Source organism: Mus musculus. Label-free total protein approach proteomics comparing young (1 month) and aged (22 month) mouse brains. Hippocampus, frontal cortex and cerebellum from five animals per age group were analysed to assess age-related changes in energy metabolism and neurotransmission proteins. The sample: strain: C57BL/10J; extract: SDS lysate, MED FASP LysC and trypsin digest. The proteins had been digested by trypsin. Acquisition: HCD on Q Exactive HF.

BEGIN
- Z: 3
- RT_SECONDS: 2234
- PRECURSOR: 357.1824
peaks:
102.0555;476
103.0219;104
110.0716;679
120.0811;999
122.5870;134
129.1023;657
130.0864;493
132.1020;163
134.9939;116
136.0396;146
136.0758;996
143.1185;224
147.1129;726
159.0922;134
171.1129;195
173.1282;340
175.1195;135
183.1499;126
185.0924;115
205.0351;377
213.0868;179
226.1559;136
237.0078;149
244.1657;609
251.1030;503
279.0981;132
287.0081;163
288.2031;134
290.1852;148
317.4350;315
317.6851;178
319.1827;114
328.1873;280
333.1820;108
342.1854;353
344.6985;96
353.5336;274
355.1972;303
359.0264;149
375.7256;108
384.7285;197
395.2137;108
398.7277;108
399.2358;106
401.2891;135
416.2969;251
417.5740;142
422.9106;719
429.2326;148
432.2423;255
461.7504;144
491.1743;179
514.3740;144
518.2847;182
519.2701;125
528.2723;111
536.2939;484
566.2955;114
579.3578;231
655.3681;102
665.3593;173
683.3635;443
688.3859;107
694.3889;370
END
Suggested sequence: PDYDYLRK
Estimated confidence: near certain
Chemical formula: C49H72N12O15
Monoisotopic mass: 1068.5240 Da
Precursor error: +1.3 ppm
Bond coverage: 5 of 7
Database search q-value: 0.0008
Fragment matches:
129.1023  y(1)-H2O
130.0864  y(1)-NH3
136.0758  imm Y
147.1129  y(1)
185.0924  a(2)
213.0868  b(2)
290.1852  y(4)^2
416.2969  y(3)
429.2326  y(6)^2
491.1743  b(4)
579.3578  y(4)
694.3889  y(5)